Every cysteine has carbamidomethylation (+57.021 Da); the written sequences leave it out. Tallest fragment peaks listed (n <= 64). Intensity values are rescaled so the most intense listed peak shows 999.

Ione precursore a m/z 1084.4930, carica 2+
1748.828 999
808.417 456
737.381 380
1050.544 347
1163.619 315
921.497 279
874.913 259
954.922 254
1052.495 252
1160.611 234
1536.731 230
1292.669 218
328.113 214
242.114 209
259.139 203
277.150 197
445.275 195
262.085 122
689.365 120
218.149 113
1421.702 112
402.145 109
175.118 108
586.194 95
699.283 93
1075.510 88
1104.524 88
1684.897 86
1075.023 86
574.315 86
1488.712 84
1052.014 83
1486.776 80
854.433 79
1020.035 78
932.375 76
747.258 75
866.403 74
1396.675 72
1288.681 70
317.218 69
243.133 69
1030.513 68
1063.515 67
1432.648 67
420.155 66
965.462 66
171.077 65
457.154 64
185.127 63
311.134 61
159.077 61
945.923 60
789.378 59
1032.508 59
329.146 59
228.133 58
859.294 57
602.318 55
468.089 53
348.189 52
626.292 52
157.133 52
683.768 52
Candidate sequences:
1) ASTCPDDEEIELAYEQVAK (99%)
Molecular formula: C91H142N22O37S | Mass error: +4.0 ppm | Explained intensity: 67% | Protein: Chloride intracellular channel protein 1 (CLIC1, O00299) | Order not fixed by the main ion series: A1-S2, P5-D6, A18-K19
Annotation: {"157.133": "internal LA-CO", "159.077": "b2", "185.127": "internal LA", "218.149": "y2", "228.133": "internal QV", "242.114": "b3-H2O", "243.133": "internal EI", "262.085": "internal TC", "317.218": "y3", "328.113": "internal PDD", "348.189": "internal LAY", "402.145": "b4-H2O", "420.155": "b4", "445.275": "y4", "457.154": "internal PDDE", "574.315": "y5", "586.194": "internal PDDEE", "699.283": "internal PDDEEI", "737.381": "y6", "747.258": "b7", "808.417": "y7", "866.403": "y15-NH3^2", "874.913": "y15^2", "921.497": "y8", "945.923": "y16-H2O^2", "954.922": "y16^2", "1050.544": "y9", "1163.619": "y10", "1292.669": "y11", "1421.702": "y12", "1536.731": "y13", "1748.828": "y15"}

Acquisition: The biological material was derived from Homo sapiens. Experimental condition: material: colon mucosal biopsy (sigmoid colon); clinical group: healthy; treatment: RNAlater; time: 0 min before stabilization; method: label-free nanoLC-MS/MS, Q Exactive Plus, positive HCD. Fragmented using HCD.